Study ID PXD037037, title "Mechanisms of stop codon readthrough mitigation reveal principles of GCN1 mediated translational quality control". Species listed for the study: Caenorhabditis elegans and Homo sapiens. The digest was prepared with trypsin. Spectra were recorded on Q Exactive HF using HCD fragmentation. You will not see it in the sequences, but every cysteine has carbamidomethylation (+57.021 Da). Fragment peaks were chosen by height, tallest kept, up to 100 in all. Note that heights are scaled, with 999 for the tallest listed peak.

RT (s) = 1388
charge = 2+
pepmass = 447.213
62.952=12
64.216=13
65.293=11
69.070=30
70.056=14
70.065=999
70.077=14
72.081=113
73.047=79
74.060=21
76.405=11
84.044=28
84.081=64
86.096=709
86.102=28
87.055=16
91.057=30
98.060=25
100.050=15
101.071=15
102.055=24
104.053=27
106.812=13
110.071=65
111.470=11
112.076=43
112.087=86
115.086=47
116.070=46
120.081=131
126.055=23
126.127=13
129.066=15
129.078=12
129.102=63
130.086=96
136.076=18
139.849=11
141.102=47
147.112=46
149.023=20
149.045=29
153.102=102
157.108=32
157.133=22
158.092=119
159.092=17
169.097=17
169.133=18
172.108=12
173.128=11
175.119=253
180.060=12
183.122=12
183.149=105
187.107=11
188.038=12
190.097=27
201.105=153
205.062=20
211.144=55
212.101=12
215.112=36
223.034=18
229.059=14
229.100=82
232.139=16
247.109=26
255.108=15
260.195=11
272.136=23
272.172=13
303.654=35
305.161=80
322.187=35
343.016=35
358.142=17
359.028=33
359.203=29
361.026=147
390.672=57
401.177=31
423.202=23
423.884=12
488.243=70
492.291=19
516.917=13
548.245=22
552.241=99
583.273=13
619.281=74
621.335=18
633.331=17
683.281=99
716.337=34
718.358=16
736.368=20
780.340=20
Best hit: IPMEM[Oxidation]TR, firm, 98%
Modifications: oxidation on M5
Molecular formula: C36H64N10O12S2
Calculated monoisotopic mass: 892.4147 Da
Share of listed intensity explained: 59%
Bond coverage: 5 of 6
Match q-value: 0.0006
Taxon: Homo sapiens
Order taken from the database: M5-T6
Fragment matches:
immonium P: 70.065
immonium L/I: 86.096
y1: 175.119
internal PM-28: 201.105
y1-17: 158.092
a2: 183.149
y5: 683.281
y4: 552.241
immonium R-17: 112.087
internal PM: 229.100
y5-64: 619.281
y4-64: 488.243
y6^2: 390.672
b2: 211.144
y6-64: 716.337
y1-18: 157.108
y3-64: 359.203
immonium E-18: 84.044
immonium M: 104.053
immonium E: 102.055
y3: 423.202
immonium T: 74.060
y6: 780.340
internal PME: 358.142